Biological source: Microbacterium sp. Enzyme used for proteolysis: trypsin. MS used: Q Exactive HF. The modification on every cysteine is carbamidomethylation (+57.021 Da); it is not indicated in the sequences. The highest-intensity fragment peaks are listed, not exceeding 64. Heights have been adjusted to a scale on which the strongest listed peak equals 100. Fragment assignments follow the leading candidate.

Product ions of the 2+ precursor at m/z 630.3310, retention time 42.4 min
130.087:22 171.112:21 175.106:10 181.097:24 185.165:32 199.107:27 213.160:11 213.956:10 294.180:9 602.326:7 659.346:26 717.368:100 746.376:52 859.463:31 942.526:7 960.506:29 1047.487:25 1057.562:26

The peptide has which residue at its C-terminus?
R, that is, arginine.

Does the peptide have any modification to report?
None to report.

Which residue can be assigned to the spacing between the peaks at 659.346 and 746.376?
The step is 87.030; serine (S) has residue mass 87.032 and matches it.

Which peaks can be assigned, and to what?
{"y5": 602.326, "y6 +G": 659.346, "y7 +S": 746.376, "y8 +L": 859.463, "y9 +T": 960.506, "y10 +P": 1057.562, "a2": 175.106}

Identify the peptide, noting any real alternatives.
TTPTLSGGELQR, probability 0.99

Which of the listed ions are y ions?
y5, y6, y7, y8, y9 and y10.